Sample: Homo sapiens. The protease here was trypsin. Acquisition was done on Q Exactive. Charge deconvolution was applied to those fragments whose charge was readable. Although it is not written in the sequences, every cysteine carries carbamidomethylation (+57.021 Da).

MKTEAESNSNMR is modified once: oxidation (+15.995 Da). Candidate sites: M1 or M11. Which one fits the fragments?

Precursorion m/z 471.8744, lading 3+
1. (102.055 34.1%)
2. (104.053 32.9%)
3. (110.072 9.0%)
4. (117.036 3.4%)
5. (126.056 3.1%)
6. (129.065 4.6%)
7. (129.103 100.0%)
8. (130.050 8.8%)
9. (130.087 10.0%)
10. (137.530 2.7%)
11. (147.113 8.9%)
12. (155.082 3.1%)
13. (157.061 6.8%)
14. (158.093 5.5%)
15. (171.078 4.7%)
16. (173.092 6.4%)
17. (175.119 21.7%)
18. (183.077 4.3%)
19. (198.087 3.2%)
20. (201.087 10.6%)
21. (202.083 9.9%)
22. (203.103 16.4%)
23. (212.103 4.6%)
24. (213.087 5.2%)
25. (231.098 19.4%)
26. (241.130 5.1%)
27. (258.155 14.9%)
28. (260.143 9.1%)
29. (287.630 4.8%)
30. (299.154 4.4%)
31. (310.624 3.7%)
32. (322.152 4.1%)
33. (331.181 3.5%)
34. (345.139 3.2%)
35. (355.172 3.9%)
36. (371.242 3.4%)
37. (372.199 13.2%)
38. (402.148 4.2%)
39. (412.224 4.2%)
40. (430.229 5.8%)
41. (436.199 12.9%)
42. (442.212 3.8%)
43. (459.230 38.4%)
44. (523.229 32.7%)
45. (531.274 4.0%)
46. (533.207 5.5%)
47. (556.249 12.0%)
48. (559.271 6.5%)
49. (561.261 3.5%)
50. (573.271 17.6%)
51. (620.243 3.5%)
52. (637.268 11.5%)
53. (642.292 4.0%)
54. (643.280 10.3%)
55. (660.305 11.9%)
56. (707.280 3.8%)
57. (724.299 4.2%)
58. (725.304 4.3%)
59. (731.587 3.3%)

The modification resides on M11; written in full, MKTEAESNSNM[+15.9949]R. The assignment to M11 agrees with y3 at 436.199, y4 at 523.229 and y5 at 637.268, while the assignment to M1 does not.

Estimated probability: 99%
What each peak is: 102.06 -> imm(E); 104.05 -> imm(M); 158.09 -> y1-17; 175.12 -> y1; 258.16 -> y2-64; 260.14 -> b2; 310.62 -> y5-17^2; 322.15 -> y2; 372.20 -> y3-64; 430.23 -> internal-KTEA; 436.20 -> y3; 459.23 -> y4-64; 523.23 -> y4; 561.26 -> b5; 573.27 -> y5-64; 620.24 -> b11^2; 637.27 -> y5; 660.31 -> y6-64; 707.28 -> y6-17; 724.30 -> y6